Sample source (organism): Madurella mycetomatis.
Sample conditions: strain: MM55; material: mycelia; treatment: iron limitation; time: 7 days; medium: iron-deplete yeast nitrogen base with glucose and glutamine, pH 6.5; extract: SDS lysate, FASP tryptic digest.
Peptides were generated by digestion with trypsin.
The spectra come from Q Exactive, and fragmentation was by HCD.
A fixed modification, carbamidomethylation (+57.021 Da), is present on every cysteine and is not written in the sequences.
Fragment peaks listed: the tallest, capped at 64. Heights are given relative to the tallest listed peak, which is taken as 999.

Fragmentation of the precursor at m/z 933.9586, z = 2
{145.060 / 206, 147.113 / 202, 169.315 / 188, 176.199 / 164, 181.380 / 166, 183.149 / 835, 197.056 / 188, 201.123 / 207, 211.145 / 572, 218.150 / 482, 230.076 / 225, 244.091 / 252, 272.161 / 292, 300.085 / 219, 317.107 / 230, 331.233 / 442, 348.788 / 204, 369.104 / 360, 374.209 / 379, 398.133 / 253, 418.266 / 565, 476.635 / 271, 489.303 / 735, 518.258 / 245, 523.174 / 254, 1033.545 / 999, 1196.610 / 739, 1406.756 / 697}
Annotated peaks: y1 147.113 | y2 218.150 | y3 331.233 | y4 418.266 | y5 489.303 | y10 1033.545 | y11 1196.610 | y13 1406.756 | b2 145.060 | y2-NH3 201.123 | internal PL-CO 183.149 | internal PL 211.145 | internal ND 230.076 | internal NE 244.091 | internal IAS 272.161 | internal SND 317.107 | internal PLY 374.209
Rank 1: GSNDSPLYSNETIASIAK
Posterior probability: 99%
Formula: C79H127N21O31
Error: +1.0 ppm
Intensity explained: 76%
Bond coverage: 9 of 17
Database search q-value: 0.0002
Protein match: Glycerol 2-dehydrogenase (NADP(+)) (MMYC01_204901, A0A175W6C4)
Location: 206-223
Taxon: Madurella mycetomatis
Precursor neutral mass: 1865.903 Da